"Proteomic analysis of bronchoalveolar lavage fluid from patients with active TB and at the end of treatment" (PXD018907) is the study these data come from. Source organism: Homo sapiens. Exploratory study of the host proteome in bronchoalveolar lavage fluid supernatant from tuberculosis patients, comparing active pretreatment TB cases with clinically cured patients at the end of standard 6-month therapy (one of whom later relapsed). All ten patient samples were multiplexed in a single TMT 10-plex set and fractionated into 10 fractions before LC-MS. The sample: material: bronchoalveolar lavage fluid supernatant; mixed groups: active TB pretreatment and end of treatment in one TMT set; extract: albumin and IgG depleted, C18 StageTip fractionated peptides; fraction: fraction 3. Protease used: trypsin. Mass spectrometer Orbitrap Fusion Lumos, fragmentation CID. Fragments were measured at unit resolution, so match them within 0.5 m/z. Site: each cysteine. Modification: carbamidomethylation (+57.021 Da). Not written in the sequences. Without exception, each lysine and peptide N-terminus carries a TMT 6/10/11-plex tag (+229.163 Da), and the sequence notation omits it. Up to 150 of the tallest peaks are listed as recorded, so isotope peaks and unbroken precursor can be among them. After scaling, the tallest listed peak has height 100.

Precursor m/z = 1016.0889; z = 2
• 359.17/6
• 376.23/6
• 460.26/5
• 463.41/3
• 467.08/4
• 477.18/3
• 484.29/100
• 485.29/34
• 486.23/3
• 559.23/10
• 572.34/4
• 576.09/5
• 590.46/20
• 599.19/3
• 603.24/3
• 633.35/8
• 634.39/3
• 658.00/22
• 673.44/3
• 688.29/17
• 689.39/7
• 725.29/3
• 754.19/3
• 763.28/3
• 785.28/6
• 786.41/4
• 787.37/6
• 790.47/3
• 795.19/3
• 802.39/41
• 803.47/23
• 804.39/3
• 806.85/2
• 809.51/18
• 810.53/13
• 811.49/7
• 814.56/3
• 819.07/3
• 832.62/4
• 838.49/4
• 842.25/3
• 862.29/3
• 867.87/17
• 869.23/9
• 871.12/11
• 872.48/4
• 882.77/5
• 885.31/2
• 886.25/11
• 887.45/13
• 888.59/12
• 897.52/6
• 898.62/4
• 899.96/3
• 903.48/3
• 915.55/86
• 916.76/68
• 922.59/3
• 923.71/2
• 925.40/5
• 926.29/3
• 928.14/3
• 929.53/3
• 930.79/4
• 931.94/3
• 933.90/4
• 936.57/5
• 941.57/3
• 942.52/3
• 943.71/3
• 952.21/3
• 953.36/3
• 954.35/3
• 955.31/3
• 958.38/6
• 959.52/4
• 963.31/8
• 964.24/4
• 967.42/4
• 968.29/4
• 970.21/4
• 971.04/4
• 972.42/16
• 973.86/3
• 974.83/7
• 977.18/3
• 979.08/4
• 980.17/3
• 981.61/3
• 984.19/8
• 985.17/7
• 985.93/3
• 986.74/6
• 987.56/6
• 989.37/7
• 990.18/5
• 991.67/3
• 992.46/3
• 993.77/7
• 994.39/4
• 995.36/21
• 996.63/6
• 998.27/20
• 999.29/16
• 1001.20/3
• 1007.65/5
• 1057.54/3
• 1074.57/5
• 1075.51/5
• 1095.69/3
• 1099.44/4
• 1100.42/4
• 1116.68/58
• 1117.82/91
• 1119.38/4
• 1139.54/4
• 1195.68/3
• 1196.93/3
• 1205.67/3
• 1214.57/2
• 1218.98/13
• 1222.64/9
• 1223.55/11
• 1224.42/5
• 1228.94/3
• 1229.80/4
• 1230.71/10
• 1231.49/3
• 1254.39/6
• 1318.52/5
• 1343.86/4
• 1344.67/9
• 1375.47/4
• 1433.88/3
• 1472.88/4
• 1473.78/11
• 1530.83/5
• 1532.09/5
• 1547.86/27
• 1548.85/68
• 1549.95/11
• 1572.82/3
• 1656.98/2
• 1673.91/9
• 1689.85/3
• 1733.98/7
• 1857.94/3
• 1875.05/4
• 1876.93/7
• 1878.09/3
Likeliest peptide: ETVENLPPLPLDPVLR (0.99)
PTMs: only the fixed ones
Formula: C90[13C]4H156N21[15N]O27
Monoisotopic mass: 2030.1615 Da
Precursor mass error: +0.9 ppm
Intensity explained: 35%
Bond coverage: 9 of 15
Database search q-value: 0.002
From protein: Solute carrier family 38 member 10 (SLC38A10, Q9HBR0)
Location: 771-786
Peak labels: b1+ = 359.17, b2+ = 460.26, y4+ = 484.29, y4+ isotope = 485.29, b3+ or y10++ = 559.23, b4+ = 688.29, b4+ isotope = 689.39, b5+ = 802.39, b5+ isotope = 803.47, y7+ = 809.51, a6+ = 887.45, b6-H2O+ = 897.52, b6-H2O+ isotope = 898.62, b6+ = 915.55, y8+ = 922.59, y10+ = 1116.68, b9-NH3+ = 1205.67, b9+ = 1222.64, y11+ = 1229.80, y12+ = 1343.86, y13+ = 1472.88, b12-NH3+ = 1530.83, b12+ = 1547.86